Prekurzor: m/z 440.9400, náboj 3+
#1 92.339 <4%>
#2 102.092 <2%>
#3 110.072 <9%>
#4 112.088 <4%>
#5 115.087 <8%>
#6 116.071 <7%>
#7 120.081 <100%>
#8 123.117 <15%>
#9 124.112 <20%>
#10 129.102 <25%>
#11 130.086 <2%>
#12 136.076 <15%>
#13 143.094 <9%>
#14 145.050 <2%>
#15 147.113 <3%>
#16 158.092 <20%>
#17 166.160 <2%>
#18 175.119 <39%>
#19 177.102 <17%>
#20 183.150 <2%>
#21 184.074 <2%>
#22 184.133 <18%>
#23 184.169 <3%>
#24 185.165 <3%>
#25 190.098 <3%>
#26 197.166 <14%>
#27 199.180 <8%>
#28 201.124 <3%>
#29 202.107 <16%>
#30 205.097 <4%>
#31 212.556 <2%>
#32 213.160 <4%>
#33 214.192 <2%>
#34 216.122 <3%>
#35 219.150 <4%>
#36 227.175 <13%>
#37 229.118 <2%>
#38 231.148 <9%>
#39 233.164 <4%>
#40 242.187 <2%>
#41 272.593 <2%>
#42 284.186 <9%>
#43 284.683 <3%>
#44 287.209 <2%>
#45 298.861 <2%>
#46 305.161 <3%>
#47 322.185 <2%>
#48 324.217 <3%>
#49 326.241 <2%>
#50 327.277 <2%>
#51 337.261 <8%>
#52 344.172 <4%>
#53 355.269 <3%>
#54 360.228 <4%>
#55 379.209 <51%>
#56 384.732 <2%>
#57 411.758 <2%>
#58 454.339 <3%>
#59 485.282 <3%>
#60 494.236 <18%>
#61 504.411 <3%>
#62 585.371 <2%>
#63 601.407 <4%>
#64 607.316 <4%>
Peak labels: 175.119 -> y1, 322.185 -> y2, 379.209 -> y3, 494.236 -> y4, 607.316 -> y5, 242.187 -> b2, 355.269 -> b3, 454.339 -> b4, 601.407 -> b5, 158.092 -> y1-NH3, 305.161 -> y2-NH3, 337.261 -> b3-H2O, 214.192 -> a2, 327.277 -> a3, 177.102 -> GF-CO internal, 185.165 -> LV-CO internal, 199.180 -> LL-CO internal, 201.124 -> LD-CO internal, 205.097 -> GF internal, 213.160 -> LV internal, 227.175 -> LL internal, 229.118 -> LD internal, 360.228 -> LVF internal, 112.088 -> Imm-R-NH3, 120.081 -> Imm-F
What it could be: {"KLLVFLLDGFR": 0.99}
Precursor error: +1.2 ppm | Matched intensity: 57% | Cleavages seen: 9 of 10 | Residues whose order the peaks leave open: K1-L2

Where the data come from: The analysed material came from Homo sapiens. Conditions of this sample: material: urinary exosomes. Digestion: trypsin. Dissociation method: HCD.